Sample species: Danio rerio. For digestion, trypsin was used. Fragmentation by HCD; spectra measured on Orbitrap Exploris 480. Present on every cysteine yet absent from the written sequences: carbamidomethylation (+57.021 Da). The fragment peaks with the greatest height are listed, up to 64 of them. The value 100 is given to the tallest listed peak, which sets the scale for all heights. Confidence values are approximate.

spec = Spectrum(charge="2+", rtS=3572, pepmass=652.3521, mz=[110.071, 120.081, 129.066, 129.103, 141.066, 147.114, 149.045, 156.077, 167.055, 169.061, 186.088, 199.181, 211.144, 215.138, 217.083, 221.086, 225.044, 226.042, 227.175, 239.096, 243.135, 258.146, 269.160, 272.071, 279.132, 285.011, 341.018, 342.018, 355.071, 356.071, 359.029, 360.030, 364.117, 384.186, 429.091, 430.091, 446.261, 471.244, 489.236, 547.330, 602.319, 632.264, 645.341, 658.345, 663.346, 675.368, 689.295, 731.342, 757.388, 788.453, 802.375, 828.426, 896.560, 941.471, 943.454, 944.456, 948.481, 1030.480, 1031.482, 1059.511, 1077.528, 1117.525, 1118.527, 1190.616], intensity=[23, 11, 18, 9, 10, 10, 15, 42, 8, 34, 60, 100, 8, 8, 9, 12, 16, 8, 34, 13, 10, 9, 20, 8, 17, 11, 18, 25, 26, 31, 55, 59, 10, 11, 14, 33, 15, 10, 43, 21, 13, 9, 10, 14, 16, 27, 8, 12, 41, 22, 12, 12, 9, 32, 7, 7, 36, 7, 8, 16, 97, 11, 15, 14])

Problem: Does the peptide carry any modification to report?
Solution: No modifications to list.

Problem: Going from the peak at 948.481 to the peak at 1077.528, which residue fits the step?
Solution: Gap of 129.047 observed, consistent with residue mass 129.043 for glutamate (E).

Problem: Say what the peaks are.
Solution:
m/z 129.10: y1-H2O
m/z 147.11: y1
m/z 199.18: a2
m/z 227.18: b2
m/z 258.15: y2-H2O
m/z 446.26: y4
m/z 658.35: y6-NH3
m/z 675.37: y6
m/z 757.39: b6
m/z 788.45: y7
m/z 948.48: y8
m/z 1059.51: y9-H2O
m/z 1077.53: y9
m/z 1190.62: y10

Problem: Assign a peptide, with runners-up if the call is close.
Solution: IIECIQTGIEK - confident, 99%

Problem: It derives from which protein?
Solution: Trifunctional enzyme subunit alpha, mitochondrial (hadhaa, A7YT47), residues 302 to 312.

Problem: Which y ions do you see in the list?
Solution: y1, y4, y6, y7, y8, y9 and y10.

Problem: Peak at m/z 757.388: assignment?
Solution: The peak at m/z 757.388 is the ion b6, which here means the first 6 residues (IIECIQ), charge 1+.

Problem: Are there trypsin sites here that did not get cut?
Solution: No site was missed.